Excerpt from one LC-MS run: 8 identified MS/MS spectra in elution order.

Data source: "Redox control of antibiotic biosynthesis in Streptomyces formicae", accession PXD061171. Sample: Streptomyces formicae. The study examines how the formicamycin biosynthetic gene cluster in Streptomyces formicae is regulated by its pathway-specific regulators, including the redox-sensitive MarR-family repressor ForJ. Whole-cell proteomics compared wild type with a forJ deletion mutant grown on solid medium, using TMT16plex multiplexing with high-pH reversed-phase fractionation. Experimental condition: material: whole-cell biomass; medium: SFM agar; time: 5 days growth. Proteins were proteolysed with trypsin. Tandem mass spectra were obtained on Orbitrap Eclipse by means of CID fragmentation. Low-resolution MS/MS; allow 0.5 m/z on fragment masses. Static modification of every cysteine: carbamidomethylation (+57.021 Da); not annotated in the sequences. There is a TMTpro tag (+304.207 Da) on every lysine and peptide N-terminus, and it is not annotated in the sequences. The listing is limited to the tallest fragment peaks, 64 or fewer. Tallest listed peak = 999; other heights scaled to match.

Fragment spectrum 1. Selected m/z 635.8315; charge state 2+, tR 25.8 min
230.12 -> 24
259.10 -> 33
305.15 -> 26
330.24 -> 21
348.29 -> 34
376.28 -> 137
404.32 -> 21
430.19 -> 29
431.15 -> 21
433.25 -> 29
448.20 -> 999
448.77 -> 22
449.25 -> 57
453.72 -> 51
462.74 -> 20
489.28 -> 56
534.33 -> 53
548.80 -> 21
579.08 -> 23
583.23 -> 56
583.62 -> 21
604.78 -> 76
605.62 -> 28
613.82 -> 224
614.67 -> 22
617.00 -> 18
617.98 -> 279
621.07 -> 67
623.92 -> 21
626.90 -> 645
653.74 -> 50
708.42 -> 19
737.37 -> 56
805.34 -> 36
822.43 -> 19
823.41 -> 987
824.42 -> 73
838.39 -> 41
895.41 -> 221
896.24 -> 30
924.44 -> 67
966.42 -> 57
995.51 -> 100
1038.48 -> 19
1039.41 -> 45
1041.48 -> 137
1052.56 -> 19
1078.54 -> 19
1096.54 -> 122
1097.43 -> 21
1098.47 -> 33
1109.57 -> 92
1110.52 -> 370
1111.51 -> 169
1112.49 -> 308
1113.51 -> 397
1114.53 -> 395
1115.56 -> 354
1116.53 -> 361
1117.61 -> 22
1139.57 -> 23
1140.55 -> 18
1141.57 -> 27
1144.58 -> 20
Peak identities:
259.10 → y2-17
330.24 → y3-17
348.29 → a1
376.28 → b1
430.19 → y4-18
433.25 → b2
448.20 → y4
534.33 → b3
626.90 → p-18(2+)
708.42 → b5
737.37 → y7
805.34 → b6-18
823.41 → b6
824.42 → b6 13C
838.39 → y8
895.41 → y9
896.24 → y9 13C
924.44 → b7
995.51 → b8
1078.54 → b9-18
1096.54 → b9
1097.43 → b9 13C
Top candidate: AGTSSDTATR
ID confidence: confident

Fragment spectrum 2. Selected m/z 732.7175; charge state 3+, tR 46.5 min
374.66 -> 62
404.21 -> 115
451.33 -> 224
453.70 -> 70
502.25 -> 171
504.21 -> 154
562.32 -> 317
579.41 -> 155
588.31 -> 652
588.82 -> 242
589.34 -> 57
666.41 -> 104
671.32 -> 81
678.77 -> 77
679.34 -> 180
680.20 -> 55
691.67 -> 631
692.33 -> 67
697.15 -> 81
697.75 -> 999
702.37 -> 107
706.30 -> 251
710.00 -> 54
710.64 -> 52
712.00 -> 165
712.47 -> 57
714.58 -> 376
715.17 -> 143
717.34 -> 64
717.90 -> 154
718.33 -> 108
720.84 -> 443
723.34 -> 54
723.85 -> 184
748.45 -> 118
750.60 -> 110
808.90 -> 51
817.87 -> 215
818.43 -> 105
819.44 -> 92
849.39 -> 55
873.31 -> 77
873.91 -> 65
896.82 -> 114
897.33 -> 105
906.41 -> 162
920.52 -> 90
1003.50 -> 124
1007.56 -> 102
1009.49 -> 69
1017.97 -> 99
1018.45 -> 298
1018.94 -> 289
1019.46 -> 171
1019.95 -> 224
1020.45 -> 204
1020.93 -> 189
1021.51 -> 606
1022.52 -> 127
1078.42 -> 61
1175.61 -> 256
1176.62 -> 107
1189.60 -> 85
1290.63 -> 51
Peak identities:
374.66 → y3(2+)
404.21 → b1
451.33 → y1
453.70 → y5(2+)
502.25 → b7-18(2+)
504.21 → y6(2+)
562.32 → b3
579.41 → y8-18(2+) or y13(3+)
588.31 → y2 or y8(2+)
748.45 → y3
808.90 → y12-18(2+)
817.87 → y12(2+)
849.39 → y4
873.31 → b14(2+)
896.82 → y14(2+)
906.41 → y5
920.52 → b6
1003.50 → b7-18
1007.56 → y6
1021.51 → b7
1022.52 → b7 13C
1078.42 → y7
1175.61 → y8
1176.62 → y8 13C
1189.60 → b9
1290.63 → b10
Top candidate: VGTPCTTPATGTCHK
ID confidence: confident

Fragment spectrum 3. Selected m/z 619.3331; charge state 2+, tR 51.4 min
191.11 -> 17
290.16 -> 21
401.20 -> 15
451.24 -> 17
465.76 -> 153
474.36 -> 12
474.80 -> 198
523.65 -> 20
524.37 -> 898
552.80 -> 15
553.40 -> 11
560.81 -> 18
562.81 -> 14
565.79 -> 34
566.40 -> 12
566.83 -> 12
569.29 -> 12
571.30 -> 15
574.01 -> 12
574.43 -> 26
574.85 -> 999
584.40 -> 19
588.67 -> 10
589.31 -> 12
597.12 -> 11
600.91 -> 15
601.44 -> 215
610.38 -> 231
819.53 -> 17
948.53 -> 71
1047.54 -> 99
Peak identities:
191.11 → y2
290.16 → y3
610.38 → p-18(2+)
948.53 → b7
1047.54 → b8
Top candidate: AAAEATEVTA
ID confidence: probable

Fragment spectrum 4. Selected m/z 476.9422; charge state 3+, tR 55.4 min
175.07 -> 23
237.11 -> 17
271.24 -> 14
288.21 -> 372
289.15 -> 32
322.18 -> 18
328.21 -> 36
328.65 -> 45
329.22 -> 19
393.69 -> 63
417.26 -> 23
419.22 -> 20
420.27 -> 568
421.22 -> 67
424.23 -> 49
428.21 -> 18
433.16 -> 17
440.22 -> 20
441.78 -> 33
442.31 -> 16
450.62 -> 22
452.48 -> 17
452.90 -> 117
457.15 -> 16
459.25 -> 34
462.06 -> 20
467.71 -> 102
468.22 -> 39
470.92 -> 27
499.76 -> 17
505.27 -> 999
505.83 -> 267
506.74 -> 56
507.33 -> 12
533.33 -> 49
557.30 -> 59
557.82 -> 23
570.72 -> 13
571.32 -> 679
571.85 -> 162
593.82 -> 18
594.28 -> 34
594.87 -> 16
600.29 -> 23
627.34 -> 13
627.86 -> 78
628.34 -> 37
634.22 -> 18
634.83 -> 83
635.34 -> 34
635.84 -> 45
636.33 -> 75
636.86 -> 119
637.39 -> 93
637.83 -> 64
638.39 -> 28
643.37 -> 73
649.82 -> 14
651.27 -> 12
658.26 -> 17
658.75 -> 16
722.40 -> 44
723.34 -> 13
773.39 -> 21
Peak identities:
175.07 → y1
288.21 → y2
417.26 → y3
420.27 → b1
421.22 → b1 13C
505.27 → y8(2+) or a2
533.33 → b2
571.32 → b7(2+)
627.86 → b8(2+)
643.37 → y5
Top candidate: DLPRPEELR
ID confidence: confident

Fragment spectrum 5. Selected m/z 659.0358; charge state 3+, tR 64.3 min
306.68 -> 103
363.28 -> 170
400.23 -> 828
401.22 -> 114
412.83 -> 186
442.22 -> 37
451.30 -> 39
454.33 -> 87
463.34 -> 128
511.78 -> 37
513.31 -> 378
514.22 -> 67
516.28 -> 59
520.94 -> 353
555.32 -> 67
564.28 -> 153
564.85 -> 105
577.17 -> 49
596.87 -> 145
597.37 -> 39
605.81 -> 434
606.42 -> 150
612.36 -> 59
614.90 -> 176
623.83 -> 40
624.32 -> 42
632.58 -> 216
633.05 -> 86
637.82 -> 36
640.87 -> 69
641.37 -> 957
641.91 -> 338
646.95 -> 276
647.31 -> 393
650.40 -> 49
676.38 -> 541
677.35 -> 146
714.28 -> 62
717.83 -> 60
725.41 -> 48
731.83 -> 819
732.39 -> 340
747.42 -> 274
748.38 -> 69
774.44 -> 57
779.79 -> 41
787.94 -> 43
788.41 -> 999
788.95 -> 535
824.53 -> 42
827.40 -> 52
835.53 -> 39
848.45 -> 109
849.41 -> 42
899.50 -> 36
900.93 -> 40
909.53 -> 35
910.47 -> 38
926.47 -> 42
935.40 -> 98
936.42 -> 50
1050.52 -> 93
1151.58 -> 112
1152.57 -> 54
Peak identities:
306.68 → b3(2+)
363.28 → b4(2+)
400.23 → y3
401.22 → y3 13C
412.83 → b5(2+)
442.22 → b1
463.34 → b6(2+)
511.78 → b7-18(2+)
513.31 → y4
514.22 → y4 13C
520.94 → b7(2+)
555.32 → b8-18(2+)
564.28 → b8(2+)
605.81 → b9-18(2+)
612.36 → b3
614.90 → b9(2+)
641.37 → b10-18(2+)
650.40 → b10(2+)
676.38 → y5
677.35 → y5 13C
717.83 → y13(2+)
725.41 → b4
731.83 → b11(2+)
747.42 → y6
748.38 → y6 13C
788.41 → b12(2+)
824.53 → b5
848.45 → y7
849.41 → y7 13C
900.93 → b14(2+)
935.40 → y8
936.42 → y8 13C
1050.52 → y9
1151.58 → y10
1152.57 → y10 13C
Top candidate: HVAIVTDSTAYLPQR
ID confidence: confident

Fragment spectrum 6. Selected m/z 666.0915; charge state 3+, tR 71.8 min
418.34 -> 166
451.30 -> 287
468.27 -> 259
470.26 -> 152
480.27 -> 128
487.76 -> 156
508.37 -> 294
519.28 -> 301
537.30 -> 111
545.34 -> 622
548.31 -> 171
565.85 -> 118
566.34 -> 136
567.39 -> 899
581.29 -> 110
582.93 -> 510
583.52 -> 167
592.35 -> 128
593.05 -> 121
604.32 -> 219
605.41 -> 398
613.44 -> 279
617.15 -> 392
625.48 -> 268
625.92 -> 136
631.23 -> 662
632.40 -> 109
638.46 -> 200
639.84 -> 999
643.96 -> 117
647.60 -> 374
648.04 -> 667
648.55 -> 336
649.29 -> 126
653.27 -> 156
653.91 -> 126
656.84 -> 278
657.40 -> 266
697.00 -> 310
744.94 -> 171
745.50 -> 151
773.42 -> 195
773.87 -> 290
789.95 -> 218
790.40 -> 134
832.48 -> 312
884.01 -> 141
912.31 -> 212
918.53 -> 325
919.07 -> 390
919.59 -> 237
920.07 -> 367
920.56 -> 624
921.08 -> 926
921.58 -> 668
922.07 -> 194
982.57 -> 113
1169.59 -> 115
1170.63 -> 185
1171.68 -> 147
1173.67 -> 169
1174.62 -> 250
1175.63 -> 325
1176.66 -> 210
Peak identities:
418.34 → b1
451.30 → y1
582.93 → y5(2+)
604.32 → b3
697.00 → y7(2+)
773.87 → b9(2+)
789.95 → y9(2+)
832.48 → b5
Top candidate: IADEVPALKK
ID confidence: probable

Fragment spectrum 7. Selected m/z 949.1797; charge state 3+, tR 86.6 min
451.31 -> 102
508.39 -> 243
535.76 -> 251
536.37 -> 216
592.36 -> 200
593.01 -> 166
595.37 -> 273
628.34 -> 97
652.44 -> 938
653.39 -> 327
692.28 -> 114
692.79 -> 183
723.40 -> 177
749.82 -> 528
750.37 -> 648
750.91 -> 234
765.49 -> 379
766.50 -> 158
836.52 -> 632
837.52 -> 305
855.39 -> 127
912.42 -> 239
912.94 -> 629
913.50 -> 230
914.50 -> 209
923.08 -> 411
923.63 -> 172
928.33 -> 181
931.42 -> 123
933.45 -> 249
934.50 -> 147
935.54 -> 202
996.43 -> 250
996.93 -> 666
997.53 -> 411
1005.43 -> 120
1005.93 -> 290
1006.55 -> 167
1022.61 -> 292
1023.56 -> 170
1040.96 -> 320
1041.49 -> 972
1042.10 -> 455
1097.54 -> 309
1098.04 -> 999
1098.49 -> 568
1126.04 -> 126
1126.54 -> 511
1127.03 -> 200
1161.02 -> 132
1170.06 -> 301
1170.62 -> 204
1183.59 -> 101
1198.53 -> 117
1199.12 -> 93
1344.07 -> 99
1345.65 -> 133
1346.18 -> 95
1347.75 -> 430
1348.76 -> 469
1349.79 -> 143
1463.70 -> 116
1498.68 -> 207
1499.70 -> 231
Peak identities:
451.31 → y1
508.39 → y2
535.76 → b7(2+)
592.36 → b3
595.37 → y3
628.34 → b9(2+)
652.44 → y4
653.39 → y4 13C
692.28 → b10(2+)
723.40 → b4
750.37 → b11(2+)
765.49 → y5
766.50 → y5 13C
836.52 → y6
837.52 → y6 13C
855.39 → b13(2+)
912.94 → b14(2+)
933.45 → b6
934.50 → b6 13C
935.54 → y7
1005.93 → b16(2+)
1022.61 → y8
1023.56 → y8 13C
1041.49 → b17(2+)
1098.04 → b18(2+)
1126.54 → b19(2+)
1170.06 → b20(2+)
1183.59 → b8
1347.75 → y11
1498.68 → b11
1499.70 → b11 13C
Top candidate: ETGMPIHIAEDPLDSVALGSGK
ID confidence: confident

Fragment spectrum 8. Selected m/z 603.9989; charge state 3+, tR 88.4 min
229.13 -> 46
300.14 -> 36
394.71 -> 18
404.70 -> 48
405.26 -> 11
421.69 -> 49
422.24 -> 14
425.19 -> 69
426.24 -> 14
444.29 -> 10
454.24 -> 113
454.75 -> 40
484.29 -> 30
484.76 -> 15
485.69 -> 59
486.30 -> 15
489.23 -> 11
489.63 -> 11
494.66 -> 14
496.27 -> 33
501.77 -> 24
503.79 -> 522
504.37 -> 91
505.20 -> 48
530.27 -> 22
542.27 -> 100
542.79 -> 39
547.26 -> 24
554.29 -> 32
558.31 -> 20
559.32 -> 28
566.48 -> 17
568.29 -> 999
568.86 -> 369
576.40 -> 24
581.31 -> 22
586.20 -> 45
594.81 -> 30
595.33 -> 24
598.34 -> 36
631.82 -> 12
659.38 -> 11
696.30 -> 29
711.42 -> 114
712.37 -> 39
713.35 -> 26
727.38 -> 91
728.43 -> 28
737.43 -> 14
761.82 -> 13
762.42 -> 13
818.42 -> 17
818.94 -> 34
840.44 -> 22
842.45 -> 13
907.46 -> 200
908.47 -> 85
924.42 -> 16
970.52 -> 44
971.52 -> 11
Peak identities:
484.29 → y4
485.69 → b6(2+)
542.27 → b7(2+)
581.31 → y5-17
727.38 → y6
728.43 → y6 13C
840.44 → y7
970.52 → b6
971.52 → b6 13C
Top candidate: FGGFEQLENPVLR
ID confidence: probable